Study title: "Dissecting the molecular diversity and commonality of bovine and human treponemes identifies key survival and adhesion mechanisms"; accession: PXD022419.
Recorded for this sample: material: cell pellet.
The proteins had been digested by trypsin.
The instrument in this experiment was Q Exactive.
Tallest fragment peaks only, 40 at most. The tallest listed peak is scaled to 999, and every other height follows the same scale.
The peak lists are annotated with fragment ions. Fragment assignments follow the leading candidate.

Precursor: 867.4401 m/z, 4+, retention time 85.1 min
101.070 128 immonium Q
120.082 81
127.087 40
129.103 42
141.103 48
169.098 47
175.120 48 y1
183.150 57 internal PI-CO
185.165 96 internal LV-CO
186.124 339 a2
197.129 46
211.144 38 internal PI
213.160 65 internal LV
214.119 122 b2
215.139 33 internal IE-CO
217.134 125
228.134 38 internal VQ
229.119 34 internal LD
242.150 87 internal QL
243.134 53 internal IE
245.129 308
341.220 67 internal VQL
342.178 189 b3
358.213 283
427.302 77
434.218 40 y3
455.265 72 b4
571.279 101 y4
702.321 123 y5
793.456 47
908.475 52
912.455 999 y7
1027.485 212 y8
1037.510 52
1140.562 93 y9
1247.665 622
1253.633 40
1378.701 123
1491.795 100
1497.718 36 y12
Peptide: NVQLVIEGEDTELDKSVVEDLLDPIMHC(cam)VR picked at isotope +1 [0.90]
Modifications: carbamidomethylation on C28; Chemical formula: C148H245N39O52S2; Neutral mass: 3465.731 Da (M+1 peak)